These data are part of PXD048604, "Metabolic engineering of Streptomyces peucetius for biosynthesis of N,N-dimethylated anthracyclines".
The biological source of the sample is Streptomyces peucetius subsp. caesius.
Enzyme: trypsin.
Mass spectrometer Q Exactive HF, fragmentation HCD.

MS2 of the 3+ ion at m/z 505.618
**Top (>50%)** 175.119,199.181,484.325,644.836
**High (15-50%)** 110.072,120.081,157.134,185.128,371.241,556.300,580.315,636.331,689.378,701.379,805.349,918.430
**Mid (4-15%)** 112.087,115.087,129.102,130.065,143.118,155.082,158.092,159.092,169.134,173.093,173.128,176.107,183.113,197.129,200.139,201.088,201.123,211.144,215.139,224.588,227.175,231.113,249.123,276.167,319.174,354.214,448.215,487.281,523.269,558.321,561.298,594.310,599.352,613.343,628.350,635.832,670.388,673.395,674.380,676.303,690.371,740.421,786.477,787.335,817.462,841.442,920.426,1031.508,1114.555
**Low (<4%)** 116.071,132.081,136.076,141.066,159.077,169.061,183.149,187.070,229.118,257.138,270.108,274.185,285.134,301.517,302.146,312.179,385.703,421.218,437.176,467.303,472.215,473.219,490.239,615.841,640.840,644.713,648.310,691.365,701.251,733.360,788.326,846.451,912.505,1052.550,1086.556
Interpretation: LLEGERFADLPVR
Estimated probability: 99%
Modifications: none | Calculated monoisotopic mass: 1513.8253 Da | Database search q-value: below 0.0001 | Neutral mass: 1513.832 Da | Stretches of unproven order: G4-E5
Annotated peaks:
R-NH3 immonium 112.087
F immonium 120.081
y1-NH3 158.092
internal EG-CO 159.077
internal EG-H2O 169.061
internal PV-CO 169.134
y1 175.119
internal LP-CO 183.149
internal EG 187.070
internal PV 197.129
a2 199.181
internal DL-CO 201.123
internal LP 211.144
b2 227.175
internal DL 229.118
y2 274.185
y3-NH3 354.214
y3 371.241
y4-NH3 467.303
internal EGER 472.215
y4 484.325
y8^2 487.281
internal GERF 490.239
y10^2 580.315
y5 599.352
y11-H2O^2 635.832
y11-NH3^2 636.331
y11^2 644.836
y6 670.388
y12^2 701.379
y7 817.462
b9 1031.508